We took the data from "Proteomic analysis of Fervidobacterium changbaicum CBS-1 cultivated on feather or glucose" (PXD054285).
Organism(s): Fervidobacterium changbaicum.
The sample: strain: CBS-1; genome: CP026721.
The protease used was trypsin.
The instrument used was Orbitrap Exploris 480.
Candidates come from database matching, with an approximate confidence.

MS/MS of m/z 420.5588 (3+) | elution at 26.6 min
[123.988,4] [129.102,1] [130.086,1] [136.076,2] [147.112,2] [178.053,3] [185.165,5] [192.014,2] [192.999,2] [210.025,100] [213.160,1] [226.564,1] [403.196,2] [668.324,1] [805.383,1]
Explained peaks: y1-H2O 129.10, y1-NH3 130.09, immonium Y 136.08, y1 147.11, a2 185.17, b2 213.16, y7^2 403.20, y6 668.32, y7 805.38
Best match: LVIEHGTEAYK [fairly high, 90%]
PTMs: none | Elemental formula: C57H90N14O18 | Calculated mass: 1258.6558 Da | Mass error: -0.9 ppm | Bonds covered: 4 of 10 | From protein: Amidohydrolase (CBS1_09760, A0ABX5QU55) | Location: 244-254 | Organism: Fervidobacterium changbaicum | Measured neutral mass: 1258.655 Da | Order not fixed by the main ion series: L1-V2, I3-E4, G6-Y10